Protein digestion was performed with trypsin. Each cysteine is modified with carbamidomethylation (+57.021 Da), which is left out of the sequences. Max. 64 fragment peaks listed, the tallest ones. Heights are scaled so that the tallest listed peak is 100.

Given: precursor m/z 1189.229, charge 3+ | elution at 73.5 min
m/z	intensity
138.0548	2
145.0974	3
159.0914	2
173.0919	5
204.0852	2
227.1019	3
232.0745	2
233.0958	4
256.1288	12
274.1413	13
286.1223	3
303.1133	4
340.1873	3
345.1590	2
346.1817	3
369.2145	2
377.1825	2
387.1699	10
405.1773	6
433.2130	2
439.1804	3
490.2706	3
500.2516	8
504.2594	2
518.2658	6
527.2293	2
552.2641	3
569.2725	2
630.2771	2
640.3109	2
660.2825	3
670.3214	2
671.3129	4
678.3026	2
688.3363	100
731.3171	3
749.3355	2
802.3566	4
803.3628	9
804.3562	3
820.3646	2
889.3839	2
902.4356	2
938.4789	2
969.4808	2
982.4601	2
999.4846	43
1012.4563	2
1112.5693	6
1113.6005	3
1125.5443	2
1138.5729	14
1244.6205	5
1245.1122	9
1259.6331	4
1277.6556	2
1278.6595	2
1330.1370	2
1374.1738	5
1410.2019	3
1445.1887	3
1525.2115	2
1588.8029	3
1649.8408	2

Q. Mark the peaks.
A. 346.1817 y3, 433.2130 y4, 504.2594 y5, 688.3363 y7, 803.3628 y8, 902.4356 y9, 999.4846 y10, 500.2516 y10^2+, 1112.5693 y11, 1259.6331 y12, 1649.8408 y15, 1138.5729 y20^2+, 1244.6205 y22^2+, 1330.1370 y24^2+, 173.0919 b2, 274.1413 b3, 405.1773 b4, 518.2658 b5, 678.3026 b6, 749.3355 b7, 820.3646 b8, 670.3214 y7-18, 671.3129 y7-17, 982.4601 y10-17, 256.1288 b3-18, 387.1699 b4-18, 660.2825 b6-18, 731.3171 b7-18, 802.3566 b8-18, 889.3839 b9-18, 145.0974 a2, 377.1825 a4, 490.2706 a5, 227.1019 int. PE, 232.0745 int. CA, 233.0958 int. TM, 303.1133 int. CAA, 340.1873 int. PEI, 345.1590 int. LCA, 439.1804 int. PDPE, 552.2641 int. PDPEI, 159.0914 imm W, 1245.1122 y22^2+ iso1

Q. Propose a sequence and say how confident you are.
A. TATMLCAASGNPDPEITWFKDFLPVDPSASNGR
Reliability: almost certain

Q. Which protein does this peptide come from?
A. Receptor-type tyrosine-protein phosphatase S (Ptprs, B0V2N1, Mus musculus), residues 151 to 183; number of other genes with the same peptide: 4.

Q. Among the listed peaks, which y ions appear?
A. y3, y4, y5, y7, y8, y9, y10, y11, y12, y15, y20, y22 and y24.

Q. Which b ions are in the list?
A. b2, b3, b4, b5, b6, b7 and b8.